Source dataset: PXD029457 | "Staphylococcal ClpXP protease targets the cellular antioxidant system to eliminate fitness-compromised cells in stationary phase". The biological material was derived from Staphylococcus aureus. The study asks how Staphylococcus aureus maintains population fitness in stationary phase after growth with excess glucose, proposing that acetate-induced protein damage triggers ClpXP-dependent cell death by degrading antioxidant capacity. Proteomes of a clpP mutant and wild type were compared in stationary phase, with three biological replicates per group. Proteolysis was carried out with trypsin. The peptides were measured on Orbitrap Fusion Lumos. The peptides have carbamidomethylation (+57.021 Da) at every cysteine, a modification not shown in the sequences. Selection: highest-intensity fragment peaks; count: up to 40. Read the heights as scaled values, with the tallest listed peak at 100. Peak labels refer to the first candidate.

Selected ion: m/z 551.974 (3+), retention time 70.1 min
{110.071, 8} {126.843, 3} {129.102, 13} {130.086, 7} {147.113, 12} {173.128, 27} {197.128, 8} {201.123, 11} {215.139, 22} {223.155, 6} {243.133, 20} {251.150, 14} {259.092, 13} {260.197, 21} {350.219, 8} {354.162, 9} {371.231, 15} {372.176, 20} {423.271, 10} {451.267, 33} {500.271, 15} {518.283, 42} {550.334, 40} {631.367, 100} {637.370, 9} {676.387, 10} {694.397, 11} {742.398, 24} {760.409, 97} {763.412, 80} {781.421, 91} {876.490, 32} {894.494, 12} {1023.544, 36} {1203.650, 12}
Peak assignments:
  631.367 y5
  760.409 y6
  781.421 b8
  763.412 b8-H2O
  518.283 y4
  550.334 b5
  1023.544 b10
  451.267 b4
  876.490 b9-H2O
  173.128 a2
  742.398 y6-H2O
  215.139 int LE-CO
  260.197 y2
  372.176 int ELE
  243.133 int LE
  371.231 y3-H2O
  500.271 y4-H2O
  251.150 int LH
  259.092 int EE
  129.102 y1-H2O
  1203.650 y11
  147.113 y1
  894.494 b9
  201.123 b2
  694.397 b7
  676.387 b7-H2O
  423.271 a4
  637.370 b6
  110.071 Imm-H
  350.219 int LHV
  130.086 y1-NH3
  223.155 int LH-CO
Possible identities:
1) SLLHVSGSLELEELK (prob. 99%)
Calculated mass: 1652.8985 Da
Backbone bonds with an ion: 11 of 14
Source protein: Transketolase (tkt, P66962)
Location: 75-89
Measured neutral mass: 1652.900 Da
Residues the ladder does not order: S1-L2, L3-H4